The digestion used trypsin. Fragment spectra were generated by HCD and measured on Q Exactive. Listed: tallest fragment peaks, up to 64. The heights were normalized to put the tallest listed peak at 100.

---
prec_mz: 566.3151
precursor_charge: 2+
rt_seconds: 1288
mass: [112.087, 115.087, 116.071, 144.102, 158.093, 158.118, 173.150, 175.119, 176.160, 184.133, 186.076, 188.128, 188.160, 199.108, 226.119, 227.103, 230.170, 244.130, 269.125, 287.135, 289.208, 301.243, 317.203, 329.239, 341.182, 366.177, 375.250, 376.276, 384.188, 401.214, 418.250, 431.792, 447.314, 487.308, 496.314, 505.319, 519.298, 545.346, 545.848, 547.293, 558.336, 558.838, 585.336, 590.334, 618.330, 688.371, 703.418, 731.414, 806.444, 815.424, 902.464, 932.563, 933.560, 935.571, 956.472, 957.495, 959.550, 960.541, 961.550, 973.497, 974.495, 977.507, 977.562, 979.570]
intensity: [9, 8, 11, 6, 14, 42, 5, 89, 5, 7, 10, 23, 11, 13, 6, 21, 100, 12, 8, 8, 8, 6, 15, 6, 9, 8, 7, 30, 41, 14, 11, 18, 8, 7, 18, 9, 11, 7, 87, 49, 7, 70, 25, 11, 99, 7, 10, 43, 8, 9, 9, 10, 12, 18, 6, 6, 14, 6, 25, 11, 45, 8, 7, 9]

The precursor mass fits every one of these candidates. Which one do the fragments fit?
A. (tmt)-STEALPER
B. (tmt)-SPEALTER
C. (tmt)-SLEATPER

A, peptide (tmt)-STEALPER. Per candidate, the matched b and y ions number 9 for A, 4 for B and 6 for C.

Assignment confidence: confident, 99%
Peaks accounted for: 112.087 immonium R-NH3, 158.093 y1-NH3, 175.119 y1, 230.170 tag ion, 287.135 y2-NH3, 289.208 a1, 317.203 b1, 384.188 y3-NH3, 401.214 y3, 418.250 b2, 519.298 a3, 547.293 b3, 585.336 y5, 590.334 a4, 618.330 b4, 703.418 a5, 731.414 b5, 815.424 y7